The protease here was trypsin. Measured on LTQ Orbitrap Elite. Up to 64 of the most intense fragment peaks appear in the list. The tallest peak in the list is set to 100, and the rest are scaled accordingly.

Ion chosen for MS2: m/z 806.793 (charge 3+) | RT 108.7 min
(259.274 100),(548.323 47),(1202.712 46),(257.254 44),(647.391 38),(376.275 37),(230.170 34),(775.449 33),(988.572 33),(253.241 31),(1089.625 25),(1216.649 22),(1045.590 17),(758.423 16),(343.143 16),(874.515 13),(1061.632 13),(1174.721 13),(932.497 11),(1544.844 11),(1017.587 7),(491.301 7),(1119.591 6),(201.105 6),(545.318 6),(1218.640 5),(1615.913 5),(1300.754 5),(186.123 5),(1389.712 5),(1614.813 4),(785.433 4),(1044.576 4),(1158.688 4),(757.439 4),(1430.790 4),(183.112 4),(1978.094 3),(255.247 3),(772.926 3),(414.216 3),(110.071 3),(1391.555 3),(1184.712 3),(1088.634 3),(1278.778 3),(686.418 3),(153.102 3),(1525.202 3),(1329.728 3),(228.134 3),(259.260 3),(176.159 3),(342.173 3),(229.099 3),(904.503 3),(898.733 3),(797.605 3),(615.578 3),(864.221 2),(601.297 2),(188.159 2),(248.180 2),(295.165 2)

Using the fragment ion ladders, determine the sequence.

The precursor at m/z 806.793 with charge 3+ has a neutral mass of 2417.357 Da.

y ladder, starting at 19.018 for water plus a proton, read from the C-terminus:
y1 376.275: +357.257 = K(+229.16)
y2 491.301: +115.026 = D
y3 548.323: +57.022 = G
y4 647.391: +99.068 = V
y5 775.449: +128.058 = Q
y6 874.515: +99.066 = V
y8 1119.591: +245.076 = a gap (could be M + N, in either order)
y9 1216.649: +97.058 = P
y10 1329.728: +113.079 = L/I
Beyond the last y ion, up to the whole peptide (MH+): 1088.64 = unidentified residues

b series, read from the N-terminus, starting from a proton (1.007):
b ion 988.572: +987.565 = unidentified residues
b ion 1089.625: +101.053 = T
b ion 1202.712: +113.087 = L/I
b ion 1430.790: +228.078 = a gap (could be M + P, or N + N, in either order)
b ion 1544.844: +114.054 = N

Given the precursor mass, the b ion at 1430.790 and the y ion at 1119.591 break bonds that are 131.01 apart: M

Combined: <gap 987.565>TLPMNVQVGDK[+229.1629]. These steps give only the mass of each gap. I and L are not distinguished.

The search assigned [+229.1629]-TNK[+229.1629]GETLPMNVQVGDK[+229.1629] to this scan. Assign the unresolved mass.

987.565 Da is [+229.1629]-TNK[+229.1629]GE, whose residues add up to 987.575.
Whole peptide: calculated 2417.356 Da, measured 2417.357.

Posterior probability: 0.99
Ion assignments:
y1	376.275
y2	491.301
y3	548.323
y4	647.391
y5	775.449
y6	874.515
y8	1119.591
y9	1216.649
y10	1329.728
y15^2	1044.576
b5	988.572
b6	1089.625
b6^2	545.318
b7	1202.712
b9	1430.790
b10	1544.844
b10^2	772.926
y5-H2O	757.439
y5-NH3	758.423
b7-H2O	1184.712
a6	1061.632
a7	1174.721
int(PM-CO)	201.105
int(VQ)	228.134
int(PM)	229.099
int(NVQ)	342.173
int(PMN)	343.143
cleaved tag	230.170